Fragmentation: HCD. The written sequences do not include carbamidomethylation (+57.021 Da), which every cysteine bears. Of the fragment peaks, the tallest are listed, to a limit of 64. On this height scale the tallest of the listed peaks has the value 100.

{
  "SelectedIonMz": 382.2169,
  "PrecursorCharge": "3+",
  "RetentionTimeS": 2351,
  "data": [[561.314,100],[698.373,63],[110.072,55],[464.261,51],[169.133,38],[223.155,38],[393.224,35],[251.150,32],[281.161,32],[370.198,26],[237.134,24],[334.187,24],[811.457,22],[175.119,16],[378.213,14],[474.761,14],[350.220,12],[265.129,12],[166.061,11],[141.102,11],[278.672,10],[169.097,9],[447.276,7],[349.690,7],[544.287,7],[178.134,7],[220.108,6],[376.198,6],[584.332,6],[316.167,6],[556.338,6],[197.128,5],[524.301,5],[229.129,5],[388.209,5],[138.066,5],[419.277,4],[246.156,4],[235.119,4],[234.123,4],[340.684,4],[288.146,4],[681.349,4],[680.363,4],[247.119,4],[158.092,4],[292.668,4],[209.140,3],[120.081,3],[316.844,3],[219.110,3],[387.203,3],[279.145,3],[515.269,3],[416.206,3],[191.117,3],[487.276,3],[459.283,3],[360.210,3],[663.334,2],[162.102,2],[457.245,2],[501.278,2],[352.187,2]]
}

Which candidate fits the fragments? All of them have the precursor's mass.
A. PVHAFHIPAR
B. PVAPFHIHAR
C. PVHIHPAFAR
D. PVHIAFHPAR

C fits best. Matched b and y ions by option: 7 for A, 5 for B, 15 for C and 10 for D.

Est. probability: 99%
Interpreted peaks: 175.119 y1, 246.156 y2, 393.224 y3, 464.261 y4, 561.314 y5, 281.161 y5²⁺, 698.373 y6, 349.690 y6²⁺, 811.457 y7, 474.761 y8²⁺, 316.844 y8³⁺, 524.301 y9²⁺, 197.128 b2, 334.187 b3, 584.332 b5, 292.668 b5²⁺, 158.092 y1-NH3, 229.129 y2-NH3, 376.198 y3-NH3, 544.287 y5-NH3, 681.349 y6-NH3, 169.133 a2, 556.338 a5, 141.102 internal PA-CO, 169.097 internal PA, 209.140 internal VH-CO, 223.155 internal HI-CO, 235.119 internal HP, 237.134 internal VH, 251.150 internal HI, 316.167 internal PAF, 350.220 internal VHI, 387.203 internal PAFA, 388.209 internal HIH, 487.276 internal VHIH, 110.072 imm. H, 120.081 imm. F